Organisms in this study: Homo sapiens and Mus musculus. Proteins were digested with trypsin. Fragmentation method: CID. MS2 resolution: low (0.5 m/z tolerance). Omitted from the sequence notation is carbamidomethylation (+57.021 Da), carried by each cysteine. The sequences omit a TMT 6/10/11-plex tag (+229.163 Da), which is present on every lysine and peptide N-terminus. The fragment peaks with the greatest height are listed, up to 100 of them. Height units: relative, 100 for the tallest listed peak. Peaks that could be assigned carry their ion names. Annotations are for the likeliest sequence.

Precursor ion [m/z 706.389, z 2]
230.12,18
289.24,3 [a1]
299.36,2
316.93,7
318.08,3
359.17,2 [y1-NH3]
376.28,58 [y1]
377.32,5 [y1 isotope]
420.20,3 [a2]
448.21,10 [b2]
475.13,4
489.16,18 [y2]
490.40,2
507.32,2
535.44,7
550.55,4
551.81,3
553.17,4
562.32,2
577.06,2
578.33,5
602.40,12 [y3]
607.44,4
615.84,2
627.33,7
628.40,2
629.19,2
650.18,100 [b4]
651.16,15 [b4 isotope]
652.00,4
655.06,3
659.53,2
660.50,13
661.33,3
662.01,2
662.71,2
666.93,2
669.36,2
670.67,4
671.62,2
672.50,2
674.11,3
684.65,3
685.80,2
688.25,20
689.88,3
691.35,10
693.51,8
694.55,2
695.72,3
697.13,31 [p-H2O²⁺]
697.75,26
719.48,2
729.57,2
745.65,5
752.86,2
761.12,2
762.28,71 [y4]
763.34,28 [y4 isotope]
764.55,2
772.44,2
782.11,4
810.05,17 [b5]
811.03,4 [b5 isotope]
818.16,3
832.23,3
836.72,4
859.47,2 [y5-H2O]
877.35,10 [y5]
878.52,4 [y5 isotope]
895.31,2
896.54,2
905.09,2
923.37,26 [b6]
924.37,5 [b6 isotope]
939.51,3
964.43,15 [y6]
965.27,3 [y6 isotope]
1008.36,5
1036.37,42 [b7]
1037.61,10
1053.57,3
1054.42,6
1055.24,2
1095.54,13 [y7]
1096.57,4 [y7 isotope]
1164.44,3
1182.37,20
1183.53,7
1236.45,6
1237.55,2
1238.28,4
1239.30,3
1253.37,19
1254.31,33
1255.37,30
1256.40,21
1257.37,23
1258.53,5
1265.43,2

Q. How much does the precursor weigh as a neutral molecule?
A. Take the m/z, subtract 1.00728, multiply what remains by 2, and you get 1410.763 Da.

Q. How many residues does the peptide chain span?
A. Number of residues: 8.

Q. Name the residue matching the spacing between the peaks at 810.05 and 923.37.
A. That is a gap of 113.32, so it matches leucine or isoleucine (L/I) (residue mass 113.08).

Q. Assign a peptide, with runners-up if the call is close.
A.
#1 SMSDCLIK [very strong]

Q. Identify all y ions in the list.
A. y1, y2, y3, y4, y5, y6 and y7.

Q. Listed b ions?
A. b2, b4, b5, b6 and b7.

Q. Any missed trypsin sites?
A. None present.

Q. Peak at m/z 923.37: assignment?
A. The peak at m/z 923.37 is the ion b6, which here means the first 6 residues (SMSDCL), charge 1+.